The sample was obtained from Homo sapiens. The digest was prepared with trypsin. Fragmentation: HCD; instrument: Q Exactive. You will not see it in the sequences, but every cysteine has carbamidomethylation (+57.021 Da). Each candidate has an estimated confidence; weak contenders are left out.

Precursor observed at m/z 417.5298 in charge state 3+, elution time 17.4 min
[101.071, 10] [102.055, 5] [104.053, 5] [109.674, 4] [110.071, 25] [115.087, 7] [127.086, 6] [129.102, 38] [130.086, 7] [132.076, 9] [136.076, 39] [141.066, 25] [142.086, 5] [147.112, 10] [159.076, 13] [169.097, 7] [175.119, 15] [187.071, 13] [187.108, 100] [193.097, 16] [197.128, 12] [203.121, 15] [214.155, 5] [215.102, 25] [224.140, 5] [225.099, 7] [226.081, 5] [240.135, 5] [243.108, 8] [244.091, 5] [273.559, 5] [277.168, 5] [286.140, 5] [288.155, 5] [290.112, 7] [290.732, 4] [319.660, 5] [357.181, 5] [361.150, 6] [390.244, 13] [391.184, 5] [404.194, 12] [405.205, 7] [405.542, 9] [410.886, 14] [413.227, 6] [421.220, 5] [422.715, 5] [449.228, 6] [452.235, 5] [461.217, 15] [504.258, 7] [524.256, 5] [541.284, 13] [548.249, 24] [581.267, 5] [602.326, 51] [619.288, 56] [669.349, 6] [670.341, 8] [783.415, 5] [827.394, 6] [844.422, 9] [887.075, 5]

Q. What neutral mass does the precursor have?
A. By the relation M = (m/z − 1.00728) × 3, M is 1249.568 Da.

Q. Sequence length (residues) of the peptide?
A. The peptide has 11 residues.

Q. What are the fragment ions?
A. {"y1": 175.119, "y3": 390.244, "y5": 602.326, "y7": 844.422, "y7^2+": 422.715, "b2": 187.071, "b3": 244.091, "y6-17^2+": 357.181, "y7-17": 827.394, "y10-18^2+": 581.267, "b3-18": 226.081, "a2": 159.076, "immonium Q": 101.071, "immonium Y": 136.076}

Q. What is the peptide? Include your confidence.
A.
1. ADGYNQPDSKR (near certain, 99%)

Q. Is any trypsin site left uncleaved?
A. 1 found, after K10.

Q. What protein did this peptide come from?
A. Heterogeneous nuclear ribonucleoprotein Q (SYNCRIP, O60506), residues 567 to 577 (other genes whose proteins hold it: 1).